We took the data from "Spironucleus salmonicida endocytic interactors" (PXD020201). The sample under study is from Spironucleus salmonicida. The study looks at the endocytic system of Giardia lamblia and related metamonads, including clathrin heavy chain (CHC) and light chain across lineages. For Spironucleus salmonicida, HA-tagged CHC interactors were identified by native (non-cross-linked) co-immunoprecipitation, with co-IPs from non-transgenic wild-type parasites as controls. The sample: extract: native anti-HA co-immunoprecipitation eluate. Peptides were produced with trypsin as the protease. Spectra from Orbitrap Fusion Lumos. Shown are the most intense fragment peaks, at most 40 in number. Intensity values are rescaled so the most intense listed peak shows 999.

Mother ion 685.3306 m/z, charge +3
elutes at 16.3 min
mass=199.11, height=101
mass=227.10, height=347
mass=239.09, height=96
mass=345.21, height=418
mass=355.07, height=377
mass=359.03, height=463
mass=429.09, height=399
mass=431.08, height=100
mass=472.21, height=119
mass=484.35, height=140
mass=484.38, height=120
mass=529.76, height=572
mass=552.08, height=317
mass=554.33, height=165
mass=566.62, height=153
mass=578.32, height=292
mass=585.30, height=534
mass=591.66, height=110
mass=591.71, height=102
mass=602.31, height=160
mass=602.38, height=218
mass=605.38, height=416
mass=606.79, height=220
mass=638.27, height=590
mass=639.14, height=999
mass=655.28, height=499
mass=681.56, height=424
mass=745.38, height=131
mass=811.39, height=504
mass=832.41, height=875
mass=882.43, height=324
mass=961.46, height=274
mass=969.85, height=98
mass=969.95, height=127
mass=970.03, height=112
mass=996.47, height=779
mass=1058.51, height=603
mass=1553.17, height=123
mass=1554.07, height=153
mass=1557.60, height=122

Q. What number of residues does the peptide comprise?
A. Length: 19 residues.

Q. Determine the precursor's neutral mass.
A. Mass (neutral) 2052.970 Da, computed as (m/z − 1.00728) × 3.

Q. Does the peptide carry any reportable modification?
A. No reportable modification.

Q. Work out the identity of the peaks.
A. 199.11 int. PT | 227.10 int. PE | 345.21 y3 | 472.21 b4 | 529.76 y10 2+ | 585.30 b5 | 745.38 y7 | 811.39 b7 | 832.41 y8 | 882.43 b8 | 961.46 y9 | 996.47 b9 | 1058.51 y10

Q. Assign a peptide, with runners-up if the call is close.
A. ERGEIPEANPESSGQQPTK 99%